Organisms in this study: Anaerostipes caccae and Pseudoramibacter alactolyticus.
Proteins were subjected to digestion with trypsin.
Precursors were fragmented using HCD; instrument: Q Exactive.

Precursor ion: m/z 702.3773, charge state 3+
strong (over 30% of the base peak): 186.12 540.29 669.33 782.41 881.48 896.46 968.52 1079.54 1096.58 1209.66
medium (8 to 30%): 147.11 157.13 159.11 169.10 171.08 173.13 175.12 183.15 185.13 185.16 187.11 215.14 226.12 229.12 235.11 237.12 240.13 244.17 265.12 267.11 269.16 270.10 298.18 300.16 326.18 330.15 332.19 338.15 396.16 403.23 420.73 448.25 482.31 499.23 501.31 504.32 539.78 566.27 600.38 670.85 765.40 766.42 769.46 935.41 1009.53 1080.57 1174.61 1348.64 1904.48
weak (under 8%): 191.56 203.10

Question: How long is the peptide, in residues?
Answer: Its length is 19 residues.

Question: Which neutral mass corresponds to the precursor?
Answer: Taking the proton mass 1.00728 off the m/z and then multiplying by 3 gives 2104.110 Da.

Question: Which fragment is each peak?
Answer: y(1) (147.11) | int SV-CO (159.11) | b(2)-NH3 (169.10) | b(2) (186.12) | int SV (187.11) | int TT (203.10) | int TI (215.14) | int TY-CO (237.12) | int TY (265.12) | b(3)-H2O (269.16) | y(3) (332.19) | int EHA (338.15) | int TYM (396.16) | y(4) (403.23) | b(5) (501.31) | y(10)-H2O 2+ (539.78) | y(5) (540.29) | y(6) (669.33) | y(12) 2+ (670.85) | y(7)-NH3 (765.40) | y(7) (782.41) | y(8) (881.48) | b(8) (896.46) | y(9) (968.52) | b(9) (1009.53) | y(10)-NH3 (1079.54) | y(10) (1096.58) | y(11) (1209.66)

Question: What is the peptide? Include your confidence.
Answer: GKTTITYMIQSVLEHAGQK
ID confidence: 0.99

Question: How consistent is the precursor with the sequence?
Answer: The error is +5.4 ppm, given a calculated m/z of 702.3735.

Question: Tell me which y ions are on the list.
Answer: y1, y3, y4, y5, y6, y7, y8, y9, y10, y11 and y12.

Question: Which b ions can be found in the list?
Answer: b2, b5, b8 and b9.

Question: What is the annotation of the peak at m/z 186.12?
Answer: mz=186.12; ion=b(2); description=the first 2 residues (GK), charge 1+